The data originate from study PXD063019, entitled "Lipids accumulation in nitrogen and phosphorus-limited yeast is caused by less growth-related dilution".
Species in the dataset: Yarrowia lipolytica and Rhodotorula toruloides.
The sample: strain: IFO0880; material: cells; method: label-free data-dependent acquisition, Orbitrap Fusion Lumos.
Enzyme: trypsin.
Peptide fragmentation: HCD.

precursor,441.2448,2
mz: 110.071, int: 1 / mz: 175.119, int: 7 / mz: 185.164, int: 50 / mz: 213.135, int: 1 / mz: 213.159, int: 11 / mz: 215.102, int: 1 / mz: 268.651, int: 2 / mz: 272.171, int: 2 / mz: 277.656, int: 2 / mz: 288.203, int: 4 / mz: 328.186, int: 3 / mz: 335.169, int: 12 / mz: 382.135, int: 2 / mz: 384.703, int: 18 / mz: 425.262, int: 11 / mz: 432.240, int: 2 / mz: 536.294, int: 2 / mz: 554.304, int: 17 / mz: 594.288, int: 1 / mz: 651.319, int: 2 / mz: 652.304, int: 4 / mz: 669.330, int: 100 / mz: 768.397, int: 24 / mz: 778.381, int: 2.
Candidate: LVDEHLR
How sure: 0.99
Modified residues: none; Mass error: -1.8 ppm; Explained intensity: 98%; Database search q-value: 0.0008; Neutral mass: 880.475 Da; Order not shown by the fragments: none
Ions assigned:
mz,ion
110.07,imm. H
175.12,y1
185.16,a2
213.16,b2
215.10,internal-VD
268.65,y4-18(2+)
277.66,y4(2+)
288.20,y2
328.19,b3
335.17,y5(2+)
382.14,internal-DEH
384.70,y6(2+)
425.26,y3
432.24,parent-18(2+)
536.29,y4-18
554.30,y4
594.29,b5
651.32,y5-18
652.30,y5-17
669.33,y5
768.40,y6